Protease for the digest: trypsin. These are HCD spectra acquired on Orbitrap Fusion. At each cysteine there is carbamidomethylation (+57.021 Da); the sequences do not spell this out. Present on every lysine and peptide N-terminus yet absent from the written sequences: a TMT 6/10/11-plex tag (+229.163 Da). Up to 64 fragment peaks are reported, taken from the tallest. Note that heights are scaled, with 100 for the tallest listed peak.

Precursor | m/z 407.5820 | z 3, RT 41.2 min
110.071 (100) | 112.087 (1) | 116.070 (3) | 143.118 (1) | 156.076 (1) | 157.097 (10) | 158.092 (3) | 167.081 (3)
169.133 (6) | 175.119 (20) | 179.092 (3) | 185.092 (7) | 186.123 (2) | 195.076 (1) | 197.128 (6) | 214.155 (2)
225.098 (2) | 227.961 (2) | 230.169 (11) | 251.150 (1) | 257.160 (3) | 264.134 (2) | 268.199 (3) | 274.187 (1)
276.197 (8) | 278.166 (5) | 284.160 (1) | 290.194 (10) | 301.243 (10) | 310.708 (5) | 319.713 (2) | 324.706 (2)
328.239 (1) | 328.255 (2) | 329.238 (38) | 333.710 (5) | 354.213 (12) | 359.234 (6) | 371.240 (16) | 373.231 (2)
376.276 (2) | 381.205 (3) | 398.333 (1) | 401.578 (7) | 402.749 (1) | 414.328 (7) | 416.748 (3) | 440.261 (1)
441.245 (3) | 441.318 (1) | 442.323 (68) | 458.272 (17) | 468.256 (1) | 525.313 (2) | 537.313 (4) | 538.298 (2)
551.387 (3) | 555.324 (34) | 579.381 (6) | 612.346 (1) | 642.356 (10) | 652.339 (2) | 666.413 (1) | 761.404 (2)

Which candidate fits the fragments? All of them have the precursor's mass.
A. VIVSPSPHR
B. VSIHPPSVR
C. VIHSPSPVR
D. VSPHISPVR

C
Ion matches (b and y): 3 for A, 8 for B, 14 for C and 6 for D.

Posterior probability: 0.99
Peaks accounted for:
110.07 immonium H
112.09 immonium R-NH3
157.10 SP-CO internal
158.09 y_1-NH3
167.08 SP-H2O internal
169.13 PV-CO internal
175.12 y_1
185.09 SP internal
186.12 y_3++
197.13 PV internal
225.10 HS internal
230.17 tag ion
251.15 IH internal
257.16 y_2-NH3
274.19 y_2
278.17 y_5++
284.16 SPV internal
290.19 b_3++
301.24 a_1
324.71 b_4-H2O++
329.24 b_1
333.71 b_4++
354.21 y_3-NH3
371.24 y_3
373.23 b_5-H2O++
381.21 y_7-H2O++
401.58 precursor-H2O+++
414.33 a_2
416.75 b_6-H2O++
440.26 y_4-H2O
441.25 y_4-NH3
442.32 b_2
458.27 y_4
537.31 y_5-H2O
538.30 y_5-NH3
551.39 a_3
555.32 y_5
579.38 b_3
642.36 y_6
666.41 b_4
761.40 y_7-H2O